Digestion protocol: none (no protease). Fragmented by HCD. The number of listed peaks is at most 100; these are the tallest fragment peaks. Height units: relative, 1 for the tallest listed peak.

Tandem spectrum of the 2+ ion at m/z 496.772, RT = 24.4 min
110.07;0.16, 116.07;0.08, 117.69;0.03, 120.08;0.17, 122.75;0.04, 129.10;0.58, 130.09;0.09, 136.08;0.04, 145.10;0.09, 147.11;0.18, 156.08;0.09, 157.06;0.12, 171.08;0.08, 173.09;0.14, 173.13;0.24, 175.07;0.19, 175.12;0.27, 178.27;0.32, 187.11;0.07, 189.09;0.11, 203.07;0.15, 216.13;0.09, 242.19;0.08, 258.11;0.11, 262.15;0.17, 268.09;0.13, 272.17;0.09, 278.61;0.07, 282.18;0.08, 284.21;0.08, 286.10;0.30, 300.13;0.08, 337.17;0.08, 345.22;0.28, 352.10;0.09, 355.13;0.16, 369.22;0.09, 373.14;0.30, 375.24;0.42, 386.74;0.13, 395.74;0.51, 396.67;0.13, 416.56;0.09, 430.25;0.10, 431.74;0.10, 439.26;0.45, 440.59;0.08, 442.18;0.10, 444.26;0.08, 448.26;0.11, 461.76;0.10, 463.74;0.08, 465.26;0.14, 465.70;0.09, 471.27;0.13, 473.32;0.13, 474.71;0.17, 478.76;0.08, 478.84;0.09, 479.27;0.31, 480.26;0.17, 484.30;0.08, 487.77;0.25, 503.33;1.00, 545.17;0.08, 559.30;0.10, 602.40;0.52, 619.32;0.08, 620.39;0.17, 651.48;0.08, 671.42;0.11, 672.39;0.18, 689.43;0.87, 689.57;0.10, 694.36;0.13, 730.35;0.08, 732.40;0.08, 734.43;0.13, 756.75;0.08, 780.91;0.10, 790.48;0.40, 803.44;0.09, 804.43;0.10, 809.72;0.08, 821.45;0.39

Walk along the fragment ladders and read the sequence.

Taking the precursor at m/z 496.772 with its charge of 2+, we get a neutral mass of 991.529 Da.

Take water plus a proton (19.018) as the start and read the y series from the C-terminus:
y1 175.12: +156.10 = R
y2 262.15: +87.03 = S
y3 375.24: +113.09 = L/I
y4 503.33: +128.09 = K
y5 602.40: +99.07 = V
y6 689.43: +87.03 = S
y7 790.48: +101.05 = T
Whole peptide (MH+) minus the last y ion: 202.06 = maybe D + S; order not shown

Together the steps give [gap 202.06]TSVKLSR, with each open stretch written as its mass. L = Leu or Ile.

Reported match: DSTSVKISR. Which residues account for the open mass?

Gap 202.06 -> DS (202.059)
Total: 991.530 Da calculated, 991.529 Da from the precursor.

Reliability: 99%
Peak labels: y1 (175.12), y2 (262.15), y3 (375.24), y4 (503.33), y5 (602.40), y6 (689.43), y6++ (345.22), y7 (790.48), y7++ (395.74), y8++ (439.26), b2 (203.07), y6-H2O (671.42), y7-H2O++ (386.74), y8-H2O++ (430.25), b3-H2O (286.10), b4-H2O (373.14), a2 (175.07), precursor-H2O++ (487.77), ST-H2O internal (171.08), SV internal (187.11), ST internal (189.09), KI internal (242.19)